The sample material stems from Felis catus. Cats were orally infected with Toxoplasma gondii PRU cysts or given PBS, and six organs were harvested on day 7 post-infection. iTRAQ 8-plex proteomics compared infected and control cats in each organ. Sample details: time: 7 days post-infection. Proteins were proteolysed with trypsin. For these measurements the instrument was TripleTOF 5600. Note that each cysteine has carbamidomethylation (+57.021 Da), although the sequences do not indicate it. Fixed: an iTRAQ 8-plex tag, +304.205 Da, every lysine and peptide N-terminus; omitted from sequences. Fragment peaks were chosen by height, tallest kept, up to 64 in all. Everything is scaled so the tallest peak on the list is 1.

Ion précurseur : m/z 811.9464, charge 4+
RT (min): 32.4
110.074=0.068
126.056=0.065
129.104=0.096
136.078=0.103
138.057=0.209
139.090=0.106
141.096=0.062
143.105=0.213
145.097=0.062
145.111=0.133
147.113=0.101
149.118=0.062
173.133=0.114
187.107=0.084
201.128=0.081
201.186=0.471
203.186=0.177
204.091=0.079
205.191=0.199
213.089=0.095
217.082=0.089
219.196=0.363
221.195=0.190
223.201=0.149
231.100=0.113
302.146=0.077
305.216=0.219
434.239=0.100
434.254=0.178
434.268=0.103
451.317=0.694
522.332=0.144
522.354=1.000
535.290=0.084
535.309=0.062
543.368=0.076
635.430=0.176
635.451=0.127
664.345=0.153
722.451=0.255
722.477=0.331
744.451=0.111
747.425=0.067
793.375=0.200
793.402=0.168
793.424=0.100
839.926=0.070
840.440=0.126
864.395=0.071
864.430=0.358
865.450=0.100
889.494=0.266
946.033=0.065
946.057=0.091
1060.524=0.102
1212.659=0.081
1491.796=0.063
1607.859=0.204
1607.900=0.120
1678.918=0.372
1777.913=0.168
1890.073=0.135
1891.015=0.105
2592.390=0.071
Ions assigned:
  434.254 b1
  451.317 y1
  522.354 y2
  535.309 b2
  635.430 y3
  664.345 b3
  722.477 y4
  744.451 internal PVKD
  793.375 b4
  864.430 b5
  889.494 b11^2
  946.033 b12^2
  1607.859 b9
  1678.918 b10
  2592.390 b19-18
Candidate sequences:
1. ETEEAPVKDAVLSTETDVSLAK - secure, 99%
PTMs: only the fixed ones
Chemical formula: C120[13C]21H238N33[15N]3O49
Monoisotopic mass: 3243.7854 Da
Precursor error: -8.9 ppm
Explained intensity: 40%
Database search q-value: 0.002
Source protein: Microtubule-associated protein (MAP4, A0ABI8AQJ9)
Measured neutral mass: 3243.756 Da
Residues the ladder does not order: P6-D9, S13-V18